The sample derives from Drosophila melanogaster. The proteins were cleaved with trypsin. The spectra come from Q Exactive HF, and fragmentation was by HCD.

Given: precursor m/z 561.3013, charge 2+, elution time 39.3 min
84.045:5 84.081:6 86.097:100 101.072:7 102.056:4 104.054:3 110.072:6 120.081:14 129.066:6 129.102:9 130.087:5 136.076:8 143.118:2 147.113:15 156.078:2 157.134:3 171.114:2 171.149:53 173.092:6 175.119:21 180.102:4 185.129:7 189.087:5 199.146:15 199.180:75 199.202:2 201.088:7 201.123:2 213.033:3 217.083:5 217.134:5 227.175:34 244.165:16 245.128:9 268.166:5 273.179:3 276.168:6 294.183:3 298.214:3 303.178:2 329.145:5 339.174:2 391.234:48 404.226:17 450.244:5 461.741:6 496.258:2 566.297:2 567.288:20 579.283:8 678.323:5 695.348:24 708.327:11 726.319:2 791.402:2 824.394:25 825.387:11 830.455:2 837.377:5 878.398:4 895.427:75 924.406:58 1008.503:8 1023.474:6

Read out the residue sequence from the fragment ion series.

Neutral mass 1120.588 Da (precursor m/z 561.3013, 2+).

The y series goes from the C-terminus, and its starting value is water plus a proton (19.018):
y1 175.119: +156.101 = R
y2 276.168: +101.049 = T
y3 404.226: +128.058 = Q
y4 567.288: +163.062 = Y
y5 695.348: +128.060 = Q
y6 824.394: +129.046 = E
y7 895.427: +71.033 = A
y8 1008.503: +113.076 = L/I
Delta mass, final y ion to intact peptide (MH+): 113.09 = L/I

b ions in order from the N-terminus, measured from a proton (1.007):
b2 227.175: +226.168 = possibly L/I + L/I
b3 298.214: +71.039 = A

The peptide that matches is LLAEQYQTR, with a calculated mass of 1120.588 Da. Caveat: nothing in these steps tells L from I.

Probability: 0.99
Peak labels: 175.119 is y1, 276.168 is y2, 404.226 is y3, 567.288 is y4, 695.348 is y5, 824.394 is y6, 895.427 is y7, 1008.503 is y8, 227.175 is b2, 298.214 is b3, 678.323 is y5-NH3, 339.174 is y5-H2O^2, 878.398 is y7-NH3, 199.180 is a2, 157.134 is internal LA-CO, 173.092 is internal AE-CO, 185.129 is internal LA, 201.088 is internal AE, 329.145 is internal AEQ, 84.045 is E-H2O immonium, 86.097 is L/I immonium, 101.072 is Q immonium, 102.056 is E immonium, 136.076 is Y immonium